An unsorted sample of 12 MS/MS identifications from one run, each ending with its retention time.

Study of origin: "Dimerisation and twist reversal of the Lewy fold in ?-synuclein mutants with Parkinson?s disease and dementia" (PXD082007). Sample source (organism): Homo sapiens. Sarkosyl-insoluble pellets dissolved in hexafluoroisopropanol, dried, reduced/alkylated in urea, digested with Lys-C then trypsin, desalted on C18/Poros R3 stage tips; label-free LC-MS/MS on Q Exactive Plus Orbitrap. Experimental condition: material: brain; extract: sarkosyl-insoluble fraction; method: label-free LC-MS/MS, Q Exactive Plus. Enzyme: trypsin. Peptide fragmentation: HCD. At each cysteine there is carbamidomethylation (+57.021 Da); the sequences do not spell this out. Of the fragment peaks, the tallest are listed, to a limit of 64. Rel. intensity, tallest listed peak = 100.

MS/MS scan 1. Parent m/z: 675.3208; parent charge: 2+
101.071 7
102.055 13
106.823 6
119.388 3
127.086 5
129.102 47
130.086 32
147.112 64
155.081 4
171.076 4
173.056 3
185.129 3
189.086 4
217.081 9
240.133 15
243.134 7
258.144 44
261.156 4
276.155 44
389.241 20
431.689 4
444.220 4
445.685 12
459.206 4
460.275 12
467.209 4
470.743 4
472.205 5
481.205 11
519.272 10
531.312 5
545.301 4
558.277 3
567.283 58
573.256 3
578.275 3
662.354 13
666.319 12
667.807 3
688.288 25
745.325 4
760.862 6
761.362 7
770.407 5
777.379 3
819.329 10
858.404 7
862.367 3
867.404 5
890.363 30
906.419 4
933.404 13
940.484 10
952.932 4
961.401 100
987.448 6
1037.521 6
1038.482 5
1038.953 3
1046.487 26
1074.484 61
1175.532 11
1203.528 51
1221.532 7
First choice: SEAREDMAALEK
Probability: 0.99
Matched peaks: 961.40 b9, 147.11 y1, 1074.48 b10, 567.28 y10 2+, 1203.53 b11, 129.10 y1-H2O, 258.14 y2-H2O, 276.16 y2, 130.09 y1-NH3, 890.36 b8, 1046.49 a10, 688.29 b6, 389.24 y3, 102.06 immonium E, 933.40 a9, 662.35 y6, 666.32 parent-H2O 2+, 445.69 b8 2+, 460.28 y4, 1175.53 a11, 481.21 b9 2+, 819.33 b7, 217.08 b2, 243.13 LE internal, 531.31 y5, 189.09 a2, 444.22 b4, 906.42 y8, 558.28 y10-H2O 2+, 573.26 b5, 185.13 AL internal, 862.37 a8, 777.38 y7
Retention time: 40.7 min

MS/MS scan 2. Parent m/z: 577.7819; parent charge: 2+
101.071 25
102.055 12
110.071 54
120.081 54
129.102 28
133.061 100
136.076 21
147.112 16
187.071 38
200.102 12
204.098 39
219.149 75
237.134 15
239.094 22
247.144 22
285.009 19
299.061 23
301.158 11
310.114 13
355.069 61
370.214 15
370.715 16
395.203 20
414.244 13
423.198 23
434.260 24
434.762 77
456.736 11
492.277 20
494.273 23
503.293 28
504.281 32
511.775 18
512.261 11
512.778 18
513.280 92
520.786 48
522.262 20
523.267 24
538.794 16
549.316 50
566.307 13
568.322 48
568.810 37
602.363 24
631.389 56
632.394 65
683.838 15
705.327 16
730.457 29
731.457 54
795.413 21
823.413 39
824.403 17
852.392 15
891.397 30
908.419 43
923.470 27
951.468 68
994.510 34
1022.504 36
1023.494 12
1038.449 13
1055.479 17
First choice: VFYREGAQAN
Probability: 0.99
Matched peaks: 133.06 y1, 219.15 a2, 951.47 b8, 120.08 immonium F, 908.42 y8, 823.41 b7, 204.10 y2, 187.07 y2-NH3, 1022.50 b9, 994.51 a9, 891.40 y8-NH3, 923.47 a8, 101.07 immonium Q, 247.14 b2, 795.41 a7, 136.08 immonium Y, 1055.48 y9, 566.31 b4, 102.06 immonium E
Retention time: 29.6 min

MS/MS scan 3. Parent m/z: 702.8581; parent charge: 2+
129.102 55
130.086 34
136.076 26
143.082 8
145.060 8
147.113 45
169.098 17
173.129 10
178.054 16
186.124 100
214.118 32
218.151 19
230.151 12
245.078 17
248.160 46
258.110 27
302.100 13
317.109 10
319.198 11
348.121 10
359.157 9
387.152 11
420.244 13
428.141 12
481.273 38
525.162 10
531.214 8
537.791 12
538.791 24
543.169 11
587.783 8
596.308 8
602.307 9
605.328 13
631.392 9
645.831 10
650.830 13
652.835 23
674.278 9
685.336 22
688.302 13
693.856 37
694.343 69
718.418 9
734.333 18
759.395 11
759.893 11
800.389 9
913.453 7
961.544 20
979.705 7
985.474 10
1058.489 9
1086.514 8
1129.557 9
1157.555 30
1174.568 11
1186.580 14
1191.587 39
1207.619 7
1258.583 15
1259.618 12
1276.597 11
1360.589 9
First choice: NVDDSRIGQTATK
Probability: 0.99
Matched peaks: 186.12 a2, 694.34 parent-NH3 2+, 129.10 y1-H2O, 248.16 y2, 147.11 y1, 1191.59 y11, 481.27 y9 2+, 693.86 parent-H2O 2+, 130.09 y1-NH3, 214.12 b2, 1157.56 b11, 538.79 y10 2+, 961.54 y9, 1258.58 b12, 420.24 y4, 605.33 y6, 230.15 y2-H2O, 1174.57 y11-NH3, 319.20 y3, 985.47 b9, 645.83 y12 2+, 718.42 y7, 1129.56 a11, 800.39 b7, 587.78 y11-NH3 2+, 1086.51 b10, 596.31 y11 2+, 531.21 b5
Retention time: 20.6 min

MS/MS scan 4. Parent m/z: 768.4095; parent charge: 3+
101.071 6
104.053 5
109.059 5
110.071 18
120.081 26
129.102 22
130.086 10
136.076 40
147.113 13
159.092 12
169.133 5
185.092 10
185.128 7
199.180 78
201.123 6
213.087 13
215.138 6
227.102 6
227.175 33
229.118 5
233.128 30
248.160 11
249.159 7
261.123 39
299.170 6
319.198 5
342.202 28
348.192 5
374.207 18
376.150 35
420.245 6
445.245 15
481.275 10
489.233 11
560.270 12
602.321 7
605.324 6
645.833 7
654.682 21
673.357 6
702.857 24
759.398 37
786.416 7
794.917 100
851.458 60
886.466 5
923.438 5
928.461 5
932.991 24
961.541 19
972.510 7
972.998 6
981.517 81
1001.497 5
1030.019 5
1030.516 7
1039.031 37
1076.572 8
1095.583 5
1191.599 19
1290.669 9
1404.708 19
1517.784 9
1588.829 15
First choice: LLDPYIALNVDDSRIGQTATK
Probability: 0.99
Matched peaks: 794.92 y15 2+, 981.52 y18 2+, 199.18 a2, 851.46 y16 2+, 136.08 immonium Y, 261.12 PY internal, 759.40 y14 2+, 1039.03 y19 2+, 376.15 DPY internal, 227.18 b2, 233.13 PY-CO internal, 342.20 b3, 932.99 y17 2+, 702.86 y13 2+, 129.10 y1-H2O, 654.68 y18 3+, 1404.71 y13, 1191.60 y11, 961.54 y9, 374.21 PYI internal, 445.25 PYIA internal, 1588.83 y15, 213.09 DP internal, 147.11 y1, 489.23 LDPY internal, 248.16 y2, 481.28 y9 2+, 185.09 DP-CO internal, 130.09 y1-NH3, 1517.78 y14, 1290.67 y12, 1076.57 y10, 1030.52 y19-NH3 2+, 972.51 y18-H2O 2+, 185.13 IA internal, 645.83 y12 2+, 602.32 b5, 101.07 immonium Q, 201.12 LD-CO internal, 605.32 y6, 973.00 y18-NH3 2+, 420.25 y4, 299.17 ALN internal, 229.12 LD internal, 348.19 YIA internal, 319.20 y3, 1095.58 y20 2+, 1030.02 y19-H2O 2+
Retention time: 142.9 min

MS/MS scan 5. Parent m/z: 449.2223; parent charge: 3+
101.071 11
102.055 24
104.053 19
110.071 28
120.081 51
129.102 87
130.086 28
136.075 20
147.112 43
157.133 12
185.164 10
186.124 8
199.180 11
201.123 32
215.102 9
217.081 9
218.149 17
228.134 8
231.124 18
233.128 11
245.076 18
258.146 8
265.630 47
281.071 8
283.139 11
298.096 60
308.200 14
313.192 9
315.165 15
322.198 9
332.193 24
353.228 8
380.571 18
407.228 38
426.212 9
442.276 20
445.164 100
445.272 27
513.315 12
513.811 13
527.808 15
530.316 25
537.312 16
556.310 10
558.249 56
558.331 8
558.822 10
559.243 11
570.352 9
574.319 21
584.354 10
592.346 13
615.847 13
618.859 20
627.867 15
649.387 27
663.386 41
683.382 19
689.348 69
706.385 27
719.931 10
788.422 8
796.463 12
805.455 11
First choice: CHFIVDELNAK
Probability: 0.99
Matched peaks: 445.16 b3, 129.10 y1-H2O, 689.35 y6, 298.10 b2, 558.25 b4, 120.08 immonium F, 147.11 y1, 201.12 y2-NH3, 110.07 immonium H, 130.09 y1-NH3, 445.27 y4, 332.19 y3, 102.06 immonium E, 574.32 y5, 245.08 DE internal, 218.15 y2, 315.17 y3-NH3, 556.31 y5-H2O, 217.08 DE-CO internal, 215.10 VD internal, 228.13 LN internal
Retention time: 95.1 min

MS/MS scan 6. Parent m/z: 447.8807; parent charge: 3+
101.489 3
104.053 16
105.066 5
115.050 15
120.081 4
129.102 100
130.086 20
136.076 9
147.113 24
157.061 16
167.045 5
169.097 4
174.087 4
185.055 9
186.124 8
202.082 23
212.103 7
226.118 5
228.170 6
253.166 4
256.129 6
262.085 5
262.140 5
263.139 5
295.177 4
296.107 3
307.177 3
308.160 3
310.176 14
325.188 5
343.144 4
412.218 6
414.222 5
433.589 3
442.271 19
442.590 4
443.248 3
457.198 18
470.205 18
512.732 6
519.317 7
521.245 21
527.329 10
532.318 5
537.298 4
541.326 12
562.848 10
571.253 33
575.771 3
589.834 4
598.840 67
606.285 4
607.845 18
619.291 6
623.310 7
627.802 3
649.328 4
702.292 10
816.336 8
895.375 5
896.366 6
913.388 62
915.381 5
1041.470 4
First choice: SNVKPNMTCYK
Probability: 0.99
Matched peaks: 129.10 y1-H2O, 913.39 y7, 571.25 y4, 147.11 y1, 202.08 b2, 521.25 y8 2+, 130.09 y1-NH3, 470.21 y3, 457.20 y7 2+, 104.05 immonium M, 310.18 y2, 702.29 y5, 185.06 b2-NH3, 136.08 immonium Y, 816.34 y6, 623.31 b6-NH3, 212.10 PN internal, 412.22 b4-NH3, 228.17 VK internal, 896.37 y7-NH3, 512.73 y8-NH3 2+, 619.29 y10-NH3 2+, 895.38 y7-H2O, 262.09 TC internal, 343.14 PNM internal, 174.09 a2, 627.80 y10 2+
Retention time: 26.8 min

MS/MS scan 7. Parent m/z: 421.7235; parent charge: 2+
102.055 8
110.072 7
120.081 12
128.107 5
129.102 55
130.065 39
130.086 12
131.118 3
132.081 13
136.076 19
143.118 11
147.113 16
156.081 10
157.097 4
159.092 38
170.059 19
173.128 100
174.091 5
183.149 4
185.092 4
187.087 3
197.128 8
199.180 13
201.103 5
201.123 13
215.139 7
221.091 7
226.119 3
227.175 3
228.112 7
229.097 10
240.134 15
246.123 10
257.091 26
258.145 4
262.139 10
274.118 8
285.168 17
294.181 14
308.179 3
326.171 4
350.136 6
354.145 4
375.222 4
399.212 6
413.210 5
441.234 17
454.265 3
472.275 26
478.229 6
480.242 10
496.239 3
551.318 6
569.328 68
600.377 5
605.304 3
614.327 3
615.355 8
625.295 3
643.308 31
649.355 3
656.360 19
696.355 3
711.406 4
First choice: WSPPLDK
Probability: 0.99
Matched peaks: 569.33 y5, 129.10 y1-H2O, 159.09 immonium W, 472.28 y4, 656.36 y6, 285.17 y5 2+, 147.11 y1, 130.09 y1-NH3, 262.14 y2, 246.12 a2, 274.12 b2, 551.32 y5-H2O, 413.21 parent-NH3 2+, 326.17 PLD internal, 375.22 y3, 454.27 y4-H2O
Retention time: 67.3 min

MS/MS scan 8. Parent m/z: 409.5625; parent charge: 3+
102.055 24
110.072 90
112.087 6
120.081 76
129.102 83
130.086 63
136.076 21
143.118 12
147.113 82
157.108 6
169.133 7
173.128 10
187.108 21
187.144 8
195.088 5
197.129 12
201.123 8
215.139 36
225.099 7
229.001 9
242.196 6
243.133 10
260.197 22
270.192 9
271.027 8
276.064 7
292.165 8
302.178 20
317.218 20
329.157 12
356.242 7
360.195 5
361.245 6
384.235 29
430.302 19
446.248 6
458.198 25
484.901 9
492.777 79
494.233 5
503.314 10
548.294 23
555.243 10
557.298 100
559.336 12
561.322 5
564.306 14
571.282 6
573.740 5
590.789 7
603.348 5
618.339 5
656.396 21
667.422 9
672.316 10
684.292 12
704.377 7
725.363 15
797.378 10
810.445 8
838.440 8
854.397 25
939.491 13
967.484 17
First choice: LEGRDPELGLK
Probability: 0.99
Matched peaks: 557.30 y10 2+, 129.10 y1-H2O, 147.11 y1, 492.78 y9 2+, 130.09 y1-NH3, 215.14 a2, 458.20 EGRD internal, 102.06 immonium E, 548.29 y10-H2O 2+, 260.20 y2, 656.40 y6, 317.22 y3, 430.30 y4, 967.48 b9, 939.49 a9, 329.16 GRD internal, 797.38 b7, 243.13 b2, 571.28 b5, 112.09 immonium R-NH3
Retention time: 54.7 min

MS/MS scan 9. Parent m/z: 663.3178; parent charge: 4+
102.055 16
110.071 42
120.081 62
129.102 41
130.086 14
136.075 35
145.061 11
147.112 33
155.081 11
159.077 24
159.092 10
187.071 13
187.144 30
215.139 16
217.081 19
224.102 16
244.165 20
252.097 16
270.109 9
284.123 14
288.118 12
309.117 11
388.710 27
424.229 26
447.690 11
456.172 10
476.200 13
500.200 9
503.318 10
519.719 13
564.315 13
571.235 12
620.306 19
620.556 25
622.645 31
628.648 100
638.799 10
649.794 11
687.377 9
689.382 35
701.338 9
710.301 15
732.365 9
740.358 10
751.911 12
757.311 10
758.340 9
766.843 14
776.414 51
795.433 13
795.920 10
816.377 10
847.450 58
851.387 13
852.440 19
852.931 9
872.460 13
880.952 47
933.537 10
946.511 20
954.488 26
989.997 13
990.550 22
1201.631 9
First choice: DGPGETDAFGNSEGKELVASGEN[Deamidated]KIK
Probability: 0.95
Matched peaks: 120.08 immonium F, 847.45 y8, 776.41 y7, 880.95 y17 2+, 129.10 y1-H2O, 689.38 y6, 147.11 y1, 388.71 y7 2+, 424.23 y8 2+, 954.49 y18 2+, 620.56 y24 4+ iso1, 159.08 AS internal, 946.51 y9, 217.08 TD internal, 620.31 y24 4+, 852.44 y16 2+, 102.06 immonium E, 252.10 b3-H2O, 130.09 y1-NH3, 284.12 PGE internal, 187.07 GE internal, 751.91 y14 2+, 571.24 PGETDA internal, 288.12 GET internal, 309.12 b4-H2O, 155.08 GP internal, 145.06 a2, 503.32 y4, 456.17 b5, 500.20 PGETD internal, 270.11 b3, 732.37 y21 3+
Retention time: 111.6 min

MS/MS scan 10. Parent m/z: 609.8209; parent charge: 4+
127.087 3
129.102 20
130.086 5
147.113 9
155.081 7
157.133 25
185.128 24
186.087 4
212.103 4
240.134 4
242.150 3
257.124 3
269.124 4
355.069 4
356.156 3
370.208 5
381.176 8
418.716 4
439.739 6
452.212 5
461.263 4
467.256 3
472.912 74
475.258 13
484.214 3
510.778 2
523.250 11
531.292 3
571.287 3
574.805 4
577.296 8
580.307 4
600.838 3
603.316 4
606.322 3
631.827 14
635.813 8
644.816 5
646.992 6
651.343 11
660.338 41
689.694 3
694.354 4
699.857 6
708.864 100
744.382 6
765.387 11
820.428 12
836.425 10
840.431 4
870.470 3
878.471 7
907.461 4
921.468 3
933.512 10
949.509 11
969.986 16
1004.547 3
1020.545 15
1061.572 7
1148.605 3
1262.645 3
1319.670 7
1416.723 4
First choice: LAGQKPPADAAPGGGSGALSRPGFEK
Probability: 0.99
Matched peaks: 708.86 y15 2+, 472.91 y15 3+, 660.34 y14 2+, 157.13 a2, 185.13 b2, 129.10 y1-H2O, 969.99 y21 2+, 1020.55 b11, 631.83 y13 2+, 475.26 b10 2+, 820.43 y7, 523.25 PPADAA internal, 949.51 b10, 933.51 y8, 147.11 y1, 381.18 PPAD internal, 577.30 y5, 155.08 PG internal, 1319.67 y14, 878.47 b9, 1061.57 y10, 699.86 y15-H2O 2+, 439.74 b9 2+, 744.38 y16 2+, 646.99 y21 3+, 452.21 PPADA internal, 130.09 y1-NH3, 370.21 b4, 603.32 y12 2+, 1416.72 y15, 212.10 PGG internal, 574.81 y11 2+, 186.09 GQ internal, 240.13 AAP internal, 269.12 PGGG internal, 356.16 PGGGS internal, 127.09 PG-CO internal, 1004.55 y9, 531.29 y10 2+, 467.26 y8 2+, 1262.65 y13, 257.12 AGQ internal, 242.15 b3, 1148.61 y11, 689.69 y22 3+, 510.78 b11 2+
Retention time: 69.2 min

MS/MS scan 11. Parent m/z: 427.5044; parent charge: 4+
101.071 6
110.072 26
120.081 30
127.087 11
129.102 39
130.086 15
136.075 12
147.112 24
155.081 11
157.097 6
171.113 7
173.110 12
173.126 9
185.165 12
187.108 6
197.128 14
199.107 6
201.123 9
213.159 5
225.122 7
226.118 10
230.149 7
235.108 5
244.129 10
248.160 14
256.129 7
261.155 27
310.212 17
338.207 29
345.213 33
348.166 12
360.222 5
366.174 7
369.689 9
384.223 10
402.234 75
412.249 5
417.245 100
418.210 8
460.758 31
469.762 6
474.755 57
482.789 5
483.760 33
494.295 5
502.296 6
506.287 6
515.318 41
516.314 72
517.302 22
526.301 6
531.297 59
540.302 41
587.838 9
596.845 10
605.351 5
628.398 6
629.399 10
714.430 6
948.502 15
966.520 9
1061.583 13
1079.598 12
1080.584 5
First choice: EVHYARPIIILGPTK
Probability: 0.99
Matched peaks: 402.23 y4, 531.30 b9-H2O 2+, 474.76 b8-H2O 2+, 515.32 y5, 540.30 b9 2+, 129.10 y1-H2O, 345.21 y3, 483.76 b8 2+, 110.07 immonium H, 147.11 y1, 948.50 b8-H2O, 130.09 y1-NH3, 248.16 y2, 1061.58 b9-H2O, 1079.60 b9, 348.17 b3-H2O, 173.11 y3 2+, 136.08 immonium Y, 127.09 GP-CO internal, 155.08 GP internal, 596.85 b10 2+, 384.22 y4-H2O, 201.12 a2, 369.69 b6-H2O 2+, 966.52 b8, 587.84 b10-H2O 2+, 418.21 b7-H2O 2+, 256.13 GPT internal, 230.15 y2-H2O, 366.17 b3, 171.11 LG internal, 628.40 y6, 199.11 PT internal, 235.11 YA internal
Retention time: 106.3 min

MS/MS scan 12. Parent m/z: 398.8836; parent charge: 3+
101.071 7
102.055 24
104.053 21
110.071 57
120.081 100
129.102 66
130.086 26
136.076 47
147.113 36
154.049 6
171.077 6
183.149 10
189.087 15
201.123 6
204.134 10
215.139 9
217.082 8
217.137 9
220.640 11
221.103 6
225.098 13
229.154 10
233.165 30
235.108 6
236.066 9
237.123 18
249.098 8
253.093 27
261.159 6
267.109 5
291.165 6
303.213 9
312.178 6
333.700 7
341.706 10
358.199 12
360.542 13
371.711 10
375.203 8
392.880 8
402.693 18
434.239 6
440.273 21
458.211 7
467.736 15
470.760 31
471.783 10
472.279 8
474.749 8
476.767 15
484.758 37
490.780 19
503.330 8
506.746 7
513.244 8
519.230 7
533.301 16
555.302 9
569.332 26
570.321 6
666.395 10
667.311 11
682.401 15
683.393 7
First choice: DHFILEHRK
Probability: 0.95
Matched peaks: 120.08 immonium F, 129.10 y1-H2O, 110.07 immonium H, 147.11 y1, 253.09 b2, 130.09 y1-NH3, 102.06 immonium E, 440.27 y3, 682.40 y5, 225.10 a2, 360.54 y8 3+, 220.64 y3 2+, 341.71 y5 2+, 471.78 y7 2+, 303.21 y2, 513.24 b4, 392.88 parent-H2O 3+
Retention time: 40.5 min